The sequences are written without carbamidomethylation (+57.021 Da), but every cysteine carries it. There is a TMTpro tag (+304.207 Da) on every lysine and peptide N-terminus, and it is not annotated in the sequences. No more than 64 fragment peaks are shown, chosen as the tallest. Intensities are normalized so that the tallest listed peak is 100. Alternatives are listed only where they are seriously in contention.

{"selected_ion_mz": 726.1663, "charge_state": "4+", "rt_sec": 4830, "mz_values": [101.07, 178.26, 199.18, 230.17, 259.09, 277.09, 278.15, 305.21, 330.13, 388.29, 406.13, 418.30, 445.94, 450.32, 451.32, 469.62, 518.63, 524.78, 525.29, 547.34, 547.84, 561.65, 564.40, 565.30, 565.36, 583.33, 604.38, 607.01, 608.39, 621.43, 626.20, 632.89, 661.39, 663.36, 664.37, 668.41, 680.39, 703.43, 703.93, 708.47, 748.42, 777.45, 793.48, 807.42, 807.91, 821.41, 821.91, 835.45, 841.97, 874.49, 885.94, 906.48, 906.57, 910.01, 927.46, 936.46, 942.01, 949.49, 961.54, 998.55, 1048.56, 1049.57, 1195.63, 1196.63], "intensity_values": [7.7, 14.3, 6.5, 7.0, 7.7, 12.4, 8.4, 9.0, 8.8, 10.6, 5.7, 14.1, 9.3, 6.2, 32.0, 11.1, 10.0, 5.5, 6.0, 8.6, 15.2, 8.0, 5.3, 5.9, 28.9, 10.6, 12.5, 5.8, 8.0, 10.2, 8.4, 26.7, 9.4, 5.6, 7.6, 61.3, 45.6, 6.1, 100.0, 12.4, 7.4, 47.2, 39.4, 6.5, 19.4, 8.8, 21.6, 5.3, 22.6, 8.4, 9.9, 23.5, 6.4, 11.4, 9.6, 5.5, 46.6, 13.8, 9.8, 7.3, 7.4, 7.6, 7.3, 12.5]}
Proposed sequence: KIEDLGAAM[Oxidation]EEALILDNK (firm)
Mods: oxidation on M9
Elemental formula: C109[13C]21H220N24[15N]6O40S
Monoisotopic mass: 2900.6350 Da
Backbone bonds with an ion: 13 of 17
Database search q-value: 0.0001
Protein: Spectrin alpha chain, non-erythrocytic 1 (Sptan1, P16546)
Species: Mus musculus
Measured neutral mass: 2900.636 Da
Order not fixed by the main ion series: K1-D4, E11-A12
Identified fragments: 259.09 = int EE | 277.09 = int M[Oxidation]E | 305.21 = tag ion | 330.13 = int EEA | 406.13 = int M[Oxidation]EE | 451.32 = y(1) | 547.84 = b(4)++ | 565.36 = y(2) | 604.38 = b(5)++ | 632.89 = b(6)++ | 663.36 = y(3)-NH3 | 668.41 = b(7)++ | 680.39 = y(3) | 703.93 = b(8)++ | 777.45 = b(9)++ | 793.48 = y(4) | 841.97 = b(10)++ | 906.57 = y(5) | 942.01 = b(12)++ | 998.55 = b(13)++

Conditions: The material is from Mus musculus. The sample: material: heart. The digest was prepared with trypsin. Instrument used: Orbitrap Fusion Lumos. Fragmentation used: HCD.